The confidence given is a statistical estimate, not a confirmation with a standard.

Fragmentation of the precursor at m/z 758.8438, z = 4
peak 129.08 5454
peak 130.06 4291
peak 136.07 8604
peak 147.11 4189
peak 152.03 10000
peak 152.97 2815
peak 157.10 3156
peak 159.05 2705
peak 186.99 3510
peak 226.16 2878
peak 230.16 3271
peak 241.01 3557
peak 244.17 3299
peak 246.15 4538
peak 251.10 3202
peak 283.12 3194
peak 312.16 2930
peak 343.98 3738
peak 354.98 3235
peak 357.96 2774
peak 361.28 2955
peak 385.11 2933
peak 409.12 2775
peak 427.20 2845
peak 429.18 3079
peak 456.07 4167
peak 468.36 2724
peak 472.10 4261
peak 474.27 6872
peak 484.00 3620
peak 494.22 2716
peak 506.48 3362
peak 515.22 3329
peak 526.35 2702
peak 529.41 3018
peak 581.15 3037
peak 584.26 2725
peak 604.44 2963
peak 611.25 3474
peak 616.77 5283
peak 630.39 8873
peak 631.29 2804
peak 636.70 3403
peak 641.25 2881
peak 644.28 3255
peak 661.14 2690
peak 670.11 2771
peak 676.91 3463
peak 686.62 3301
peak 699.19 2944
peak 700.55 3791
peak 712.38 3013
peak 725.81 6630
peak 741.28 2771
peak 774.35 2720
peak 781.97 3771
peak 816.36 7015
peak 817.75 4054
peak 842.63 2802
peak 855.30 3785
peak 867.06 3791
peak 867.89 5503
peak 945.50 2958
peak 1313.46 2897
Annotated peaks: 147.11 y1 +K | 246.15 y2 +V | 361.28 y3 +D | 474.27 y4 +L | 630.39 y6 +GV | 816.36 y8 +GE | 945.50 y9 +E | 1313.46 b12 | 725.81 b13²⁺ +H | 611.25 b17³⁺ | 129.08 y1-H2O | 409.12 b4-H3PO4 | 676.91 b13-H3PO4²⁺ | 312.16 a3 | 136.07 Y immonium | 631.29 y6 M+1
Top candidate: DSHS[Phospho]PEGSTATYHLLGPQEEGEGVLDVK (tentative) / DSHSPEGS[Phospho]TATYHLLGPQEEGEGVLDVK (doubtful) / DSHSPEGST[Phospho]ATYHLLGPQEEGEGVLDVK (doubtful) / DSHSPEGSTATY[Phospho]HLLGPQEEGEGVLDVK (doubtful)
Source protein: Peroxisomal membrane protein PEX14 (Pex14, Q9R0A0); Location: 279-306; Species: Mus musculus; Observed mass: 3031.346 Da

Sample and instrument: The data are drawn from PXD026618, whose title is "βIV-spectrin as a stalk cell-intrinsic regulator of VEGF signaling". Source species: Mus musculus. Conditions of this sample: material: endothelial cells; extract: phosphopeptide enrichment, Fe-NTA. MS instrument: Orbitrap Fusion Lumos. Fragment tolerance: 0.5 m/z.